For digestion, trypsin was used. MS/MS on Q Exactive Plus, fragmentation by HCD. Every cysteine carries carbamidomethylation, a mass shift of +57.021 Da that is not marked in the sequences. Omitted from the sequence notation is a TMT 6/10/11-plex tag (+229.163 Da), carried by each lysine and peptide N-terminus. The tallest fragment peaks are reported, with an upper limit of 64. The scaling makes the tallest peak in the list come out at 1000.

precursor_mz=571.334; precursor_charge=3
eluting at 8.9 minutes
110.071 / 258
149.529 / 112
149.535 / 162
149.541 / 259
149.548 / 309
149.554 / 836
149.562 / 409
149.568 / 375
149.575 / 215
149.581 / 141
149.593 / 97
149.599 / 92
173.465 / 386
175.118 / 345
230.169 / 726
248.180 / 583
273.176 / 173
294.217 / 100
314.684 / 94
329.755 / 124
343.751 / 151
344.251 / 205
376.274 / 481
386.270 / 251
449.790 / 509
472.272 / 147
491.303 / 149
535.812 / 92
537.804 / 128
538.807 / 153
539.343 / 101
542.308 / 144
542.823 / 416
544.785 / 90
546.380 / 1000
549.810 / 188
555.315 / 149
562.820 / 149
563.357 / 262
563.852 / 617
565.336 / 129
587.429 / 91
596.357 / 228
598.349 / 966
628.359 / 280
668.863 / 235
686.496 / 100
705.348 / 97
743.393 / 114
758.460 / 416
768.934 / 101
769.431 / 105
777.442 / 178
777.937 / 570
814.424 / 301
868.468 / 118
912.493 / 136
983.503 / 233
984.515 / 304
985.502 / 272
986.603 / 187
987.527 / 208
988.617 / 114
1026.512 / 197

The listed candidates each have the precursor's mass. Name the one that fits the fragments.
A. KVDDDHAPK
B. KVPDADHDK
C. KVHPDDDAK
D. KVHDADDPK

B, peptide KVPDADHDK.

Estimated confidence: firm, 99%
Fragment ions:
m/z 230.169: intact tag
m/z 449.790: b4²⁺
m/z 376.274: y1
m/z 542.823: b6²⁺
m/z 814.424: y5
m/z 628.359: y3
m/z 110.071: imm H
m/z 668.863: b8²⁺
m/z 1026.512: y7
m/z 343.751: b2²⁺
m/z 491.303: y2
m/z 565.336: parent-H2O³⁺
m/z 743.393: y4
m/z 294.217: b1²⁺
m/z 686.496: b2
m/z 314.684: y3²⁺
m/z 587.429: b1